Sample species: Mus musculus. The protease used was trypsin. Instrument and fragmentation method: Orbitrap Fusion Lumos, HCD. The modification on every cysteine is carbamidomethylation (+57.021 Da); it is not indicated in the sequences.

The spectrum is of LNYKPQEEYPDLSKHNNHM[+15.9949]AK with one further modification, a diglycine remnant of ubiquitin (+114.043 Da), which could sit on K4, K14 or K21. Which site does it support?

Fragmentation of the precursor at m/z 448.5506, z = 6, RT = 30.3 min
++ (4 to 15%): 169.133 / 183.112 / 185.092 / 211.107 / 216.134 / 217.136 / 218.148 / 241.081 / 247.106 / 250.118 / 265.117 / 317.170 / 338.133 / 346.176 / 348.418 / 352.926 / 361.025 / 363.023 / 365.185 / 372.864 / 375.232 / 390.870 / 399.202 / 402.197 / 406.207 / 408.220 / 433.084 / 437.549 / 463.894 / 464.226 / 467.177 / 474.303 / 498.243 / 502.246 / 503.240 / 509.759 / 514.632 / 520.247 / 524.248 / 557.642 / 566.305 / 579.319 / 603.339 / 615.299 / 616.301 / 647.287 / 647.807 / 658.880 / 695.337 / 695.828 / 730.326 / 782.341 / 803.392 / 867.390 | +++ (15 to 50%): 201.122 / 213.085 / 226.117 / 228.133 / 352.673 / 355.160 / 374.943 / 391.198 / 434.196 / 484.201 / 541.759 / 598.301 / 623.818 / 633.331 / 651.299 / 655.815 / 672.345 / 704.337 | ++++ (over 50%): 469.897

Modification at K4 explains y12+++ at 469.897, y10++ at 598.301 and y11++ at 655.815; modification at K14 does not. It is K4, and not K21, that fits y12+++ at 469.897, y10++ at 598.301 and y11++ at 655.815. Modified at K4: LNYK[+114.0429]PQEEYPDLSKHNNHM[+15.9949]AK.

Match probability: 0.99
Peak labels:
mz,ion
218.148,y2
365.185,y3
502.246,y4
730.326,y6
867.390,y7
434.196,y7++
498.243,y8++
541.759,y9++
598.301,y10++
399.202,y10+++
655.815,y11++
437.549,y11+++
704.337,y12++
469.897,y12+++
524.248,y13+++
228.133,b2
391.198,b3
633.331,b4
317.170,b4++
201.122,y2-NH3
803.392,y7-CH4SO
402.197,y7-CH4SO++
509.759,y9-CH4SO++
566.305,y10-CH4SO++
623.818,y11-CH4SO++
672.345,y12-CH4SO++
695.337,y12-H2O++
695.828,y12-NH3++
211.107,b2-NH3
616.301,b4-NH3
185.092,int. PD-CO
213.085,int. PD
216.134,int. SK
226.117,int. PQ
355.160,int. PQE
406.207,int. YK[+114.0429]
484.201,int. PQEE
520.247,int. NYK[+114.0429]